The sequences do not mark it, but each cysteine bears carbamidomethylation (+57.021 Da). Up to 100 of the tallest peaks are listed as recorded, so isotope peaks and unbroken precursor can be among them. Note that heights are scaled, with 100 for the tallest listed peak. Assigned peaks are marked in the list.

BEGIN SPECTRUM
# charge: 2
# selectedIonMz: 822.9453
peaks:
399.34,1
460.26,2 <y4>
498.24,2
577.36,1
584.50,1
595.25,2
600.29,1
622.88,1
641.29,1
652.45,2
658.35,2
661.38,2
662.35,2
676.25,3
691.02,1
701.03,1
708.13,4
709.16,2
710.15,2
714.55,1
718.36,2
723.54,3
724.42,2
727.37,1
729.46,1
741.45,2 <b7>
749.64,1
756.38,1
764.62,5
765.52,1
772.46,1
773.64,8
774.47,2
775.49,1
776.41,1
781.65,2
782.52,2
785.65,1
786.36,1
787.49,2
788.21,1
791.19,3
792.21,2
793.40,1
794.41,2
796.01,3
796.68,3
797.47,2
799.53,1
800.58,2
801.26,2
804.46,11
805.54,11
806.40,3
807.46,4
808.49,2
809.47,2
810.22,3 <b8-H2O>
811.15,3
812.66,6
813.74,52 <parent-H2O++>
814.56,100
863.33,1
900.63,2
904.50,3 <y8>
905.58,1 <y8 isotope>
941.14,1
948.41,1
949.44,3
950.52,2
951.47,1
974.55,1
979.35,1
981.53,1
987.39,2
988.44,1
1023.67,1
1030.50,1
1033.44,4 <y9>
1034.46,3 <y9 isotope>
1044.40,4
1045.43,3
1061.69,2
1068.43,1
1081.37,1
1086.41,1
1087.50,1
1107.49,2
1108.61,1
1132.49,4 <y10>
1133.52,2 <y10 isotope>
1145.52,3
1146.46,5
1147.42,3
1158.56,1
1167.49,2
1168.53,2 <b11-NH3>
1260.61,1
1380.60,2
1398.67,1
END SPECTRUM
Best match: QAGQKVESVEELVTK (confidence 98%)
PTMs: none
Chemical formula: C70H121N19O26
Explained intensity: 21%
Cleavages seen: 4 of 14
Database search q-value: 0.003
Measured neutral mass: 1643.876 Da

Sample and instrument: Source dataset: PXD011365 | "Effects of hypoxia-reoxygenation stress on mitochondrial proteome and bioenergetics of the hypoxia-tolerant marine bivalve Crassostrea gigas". Taxonomy: Magallana gigas. Experimental condition: material: gill mitochondria; extract: phosphoprotein-enriched mitochondrial proteins. Enzymatic digestion was performed using trypsin. Low-resolution MS/MS; allow 0.5 m/z on fragment masses.